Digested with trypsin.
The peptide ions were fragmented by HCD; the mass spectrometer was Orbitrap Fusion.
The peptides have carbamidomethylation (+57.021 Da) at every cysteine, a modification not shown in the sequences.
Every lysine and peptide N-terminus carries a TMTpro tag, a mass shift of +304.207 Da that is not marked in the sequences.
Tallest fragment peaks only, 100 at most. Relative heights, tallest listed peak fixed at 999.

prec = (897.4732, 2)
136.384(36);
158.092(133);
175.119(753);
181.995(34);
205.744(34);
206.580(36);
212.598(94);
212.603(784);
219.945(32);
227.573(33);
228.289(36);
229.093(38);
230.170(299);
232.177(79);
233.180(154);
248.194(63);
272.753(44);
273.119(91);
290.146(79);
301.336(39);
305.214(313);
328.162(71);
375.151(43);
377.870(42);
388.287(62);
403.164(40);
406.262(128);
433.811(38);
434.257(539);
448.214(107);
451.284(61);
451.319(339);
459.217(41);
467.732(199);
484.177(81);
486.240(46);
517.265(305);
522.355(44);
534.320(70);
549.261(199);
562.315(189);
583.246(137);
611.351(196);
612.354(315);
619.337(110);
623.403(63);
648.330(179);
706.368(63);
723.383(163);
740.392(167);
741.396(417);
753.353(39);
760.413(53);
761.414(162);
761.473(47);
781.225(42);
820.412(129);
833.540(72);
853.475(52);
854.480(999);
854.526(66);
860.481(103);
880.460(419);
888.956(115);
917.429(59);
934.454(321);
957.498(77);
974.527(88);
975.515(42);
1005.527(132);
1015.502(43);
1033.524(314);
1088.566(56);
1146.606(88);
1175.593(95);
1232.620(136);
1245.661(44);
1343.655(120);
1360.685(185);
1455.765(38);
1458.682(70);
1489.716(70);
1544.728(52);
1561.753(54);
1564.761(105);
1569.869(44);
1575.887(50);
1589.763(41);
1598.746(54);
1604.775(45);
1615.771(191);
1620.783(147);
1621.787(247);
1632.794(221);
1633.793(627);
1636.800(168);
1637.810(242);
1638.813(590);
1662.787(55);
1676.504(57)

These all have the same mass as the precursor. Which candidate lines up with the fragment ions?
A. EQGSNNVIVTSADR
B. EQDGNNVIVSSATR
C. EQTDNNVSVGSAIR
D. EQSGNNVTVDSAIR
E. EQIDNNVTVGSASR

A

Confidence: high, 99%
Peak labels: 158.092 = y1-NH3, 175.119 = y1, 273.119 = y2-NH3, 290.146 = y2, 305.214 = intact tag, 328.162 = int(NNV), 375.151 = int(TSAD), 406.262 = a1, 434.257 = b1, 448.214 = y4, 534.320 = a2, 549.261 = y5, 562.315 = b2, 619.337 = b3, 648.330 = y6, 706.368 = b4, 761.414 = y7, 820.412 = b5, 860.481 = y8, 888.956 = parent-NH3++, 917.429 = b6-NH3, 934.454 = b6, 957.498 = y9-NH3, 974.527 = y9, 1005.527 = a7, 1015.502 = b7-H2O, 1033.524 = b7, 1088.566 = y10, 1146.606 = b8, 1175.593 = y11, 1232.620 = y12, 1343.655 = y13-NH3, 1360.685 = y13